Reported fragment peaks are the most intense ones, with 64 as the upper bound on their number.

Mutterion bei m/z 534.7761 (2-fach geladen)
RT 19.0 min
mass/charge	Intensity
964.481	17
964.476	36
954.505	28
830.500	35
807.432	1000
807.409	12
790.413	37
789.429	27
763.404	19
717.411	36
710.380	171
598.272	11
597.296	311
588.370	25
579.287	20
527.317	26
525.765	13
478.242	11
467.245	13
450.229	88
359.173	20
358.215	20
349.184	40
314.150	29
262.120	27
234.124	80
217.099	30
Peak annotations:
- y7, 807.432
- y5, 597.296
- y6, 710.380
- y4, 450.229
- a2, 234.124
- y3, 349.184
- y7-NH3, 790.413
- y8, 954.505
- y7-H2O, 789.429
- b2, 262.120
- y5-H2O, 579.287
- internal FPL, 358.215
- b3, 359.173
- p-H2O²⁺, 525.765
- b7, 807.409
Match: NFPLFTSSR [99%]
PTMs: none
Molecular formula: C49H73N13O14
Matched intensity: 87%
Cleavages seen: 7 of 8
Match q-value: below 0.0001
Taxon: Akkermansia muciniphila
Residues whose order the peaks leave open: S8-R9

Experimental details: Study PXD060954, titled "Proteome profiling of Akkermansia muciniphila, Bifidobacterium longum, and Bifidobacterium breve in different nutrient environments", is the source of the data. Derived from Akkermansia muciniphila ATCC BAA-835. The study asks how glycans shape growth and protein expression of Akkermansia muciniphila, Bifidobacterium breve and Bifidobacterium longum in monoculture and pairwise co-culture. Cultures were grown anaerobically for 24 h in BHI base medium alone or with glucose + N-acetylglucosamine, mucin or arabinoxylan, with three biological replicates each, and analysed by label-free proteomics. Enzymatic digestion was performed using trypsin. What were the spectra measured on? timsTOF Pro.